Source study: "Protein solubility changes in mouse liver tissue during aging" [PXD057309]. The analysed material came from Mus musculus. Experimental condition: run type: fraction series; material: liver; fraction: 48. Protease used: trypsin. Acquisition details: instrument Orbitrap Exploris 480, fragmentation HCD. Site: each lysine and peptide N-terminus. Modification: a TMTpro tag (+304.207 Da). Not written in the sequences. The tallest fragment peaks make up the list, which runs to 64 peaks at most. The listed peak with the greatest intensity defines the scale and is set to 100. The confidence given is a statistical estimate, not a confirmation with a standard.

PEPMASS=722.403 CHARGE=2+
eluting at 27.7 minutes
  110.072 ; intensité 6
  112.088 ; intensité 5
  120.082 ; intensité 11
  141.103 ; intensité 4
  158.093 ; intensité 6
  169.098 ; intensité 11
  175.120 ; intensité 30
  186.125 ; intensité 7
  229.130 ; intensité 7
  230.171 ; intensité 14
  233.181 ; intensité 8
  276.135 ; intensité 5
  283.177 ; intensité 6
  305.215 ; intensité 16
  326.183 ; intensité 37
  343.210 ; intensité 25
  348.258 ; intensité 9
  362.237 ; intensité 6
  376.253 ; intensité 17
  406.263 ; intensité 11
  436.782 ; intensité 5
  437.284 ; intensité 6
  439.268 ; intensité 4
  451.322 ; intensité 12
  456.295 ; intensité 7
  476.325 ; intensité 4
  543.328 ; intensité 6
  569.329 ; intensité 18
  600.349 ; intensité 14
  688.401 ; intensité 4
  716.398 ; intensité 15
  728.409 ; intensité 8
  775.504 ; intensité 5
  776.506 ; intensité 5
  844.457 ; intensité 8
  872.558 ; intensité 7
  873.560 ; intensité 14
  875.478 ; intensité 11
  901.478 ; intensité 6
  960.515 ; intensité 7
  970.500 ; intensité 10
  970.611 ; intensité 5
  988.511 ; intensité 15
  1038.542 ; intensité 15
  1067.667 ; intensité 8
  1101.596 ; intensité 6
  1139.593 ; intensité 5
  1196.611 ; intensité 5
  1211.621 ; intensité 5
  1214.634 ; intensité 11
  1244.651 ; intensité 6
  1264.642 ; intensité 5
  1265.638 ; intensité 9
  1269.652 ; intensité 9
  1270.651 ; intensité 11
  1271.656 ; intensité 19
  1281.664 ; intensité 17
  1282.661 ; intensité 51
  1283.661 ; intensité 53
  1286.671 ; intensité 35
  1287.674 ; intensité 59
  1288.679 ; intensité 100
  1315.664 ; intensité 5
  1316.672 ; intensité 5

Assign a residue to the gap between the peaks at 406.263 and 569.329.
They sit 163.066 apart, and that matches tyrosine (Y) (residue mass 163.063).

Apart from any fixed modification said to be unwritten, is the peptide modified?
No modifications to list.

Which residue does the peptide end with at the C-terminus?
Arginine, i.e. R.

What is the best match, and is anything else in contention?
TYFQGSLPAR (very strong)

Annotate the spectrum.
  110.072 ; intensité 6 n/a
  112.088 ; intensité 5 imm R-NH3
  120.082 ; intensité 11 imm F
  141.103 ; intensité 4 n/a
  158.093 ; intensité 6 y1-NH3
  169.098 ; intensité 11 n/a
  175.120 ; intensité 30 y1
  186.125 ; intensité 7 n/a
  229.130 ; intensité 7 y2-NH3
  230.171 ; intensité 14 n/a
  233.181 ; intensité 8 n/a
  276.135 ; intensité 5 n/a
  283.177 ; intensité 6 n/a
  305.215 ; intensité 16 intact tag
  326.183 ; intensité 37 y3-NH3
  343.210 ; intensité 25 y3
  348.258 ; intensité 9 n/a
  362.237 ; intensité 6 n/a
  376.253 ; intensité 17 n/a
  406.263 ; intensité 11 b1
  436.782 ; intensité 5 n/a
  437.284 ; intensité 6 n/a
  439.268 ; intensité 4 y4-NH3
  451.322 ; intensité 12 n/a
  456.295 ; intensité 7 y4
  476.325 ; intensité 4 n/a
  543.328 ; intensité 6 y5
  569.329 ; intensité 18 b2
  600.349 ; intensité 14 y6
  688.401 ; intensité 4 a3
  716.398 ; intensité 15 b3
  728.409 ; intensité 8 y7
  775.504 ; intensité 5 n/a
  776.506 ; intensité 5 n/a
  844.457 ; intensité 8 b4
  872.558 ; intensité 7 n/a
  873.560 ; intensité 14 n/a
  875.478 ; intensité 11 y8
  901.478 ; intensité 6 b5
  960.515 ; intensité 7 a6
  970.500 ; intensité 10 b6-H2O
  970.611 ; intensité 5 n/a
  988.511 ; intensité 15 b6
  1038.542 ; intensité 15 y9
  1067.667 ; intensité 8 n/a
  1101.596 ; intensité 6 b7
  1139.593 ; intensité 5 n/a
  1196.611 ; intensité 5 n/a
  1211.621 ; intensité 5 n/a
  1214.634 ; intensité 11 n/a
  1244.651 ; intensité 6 n/a
  1264.642 ; intensité 5 n/a
  1265.638 ; intensité 9 n/a
  1269.652 ; intensité 9 n/a
  1270.651 ; intensité 11 n/a
  1271.656 ; intensité 19 n/a
  1281.664 ; intensité 17 n/a
  1282.661 ; intensité 51 n/a
  1283.661 ; intensité 53 n/a
  1286.671 ; intensité 35 n/a
  1287.674 ; intensité 59 n/a
  1288.679 ; intensité 100 n/a
  1315.664 ; intensité 5 n/a
  1316.672 ; intensité 5 n/a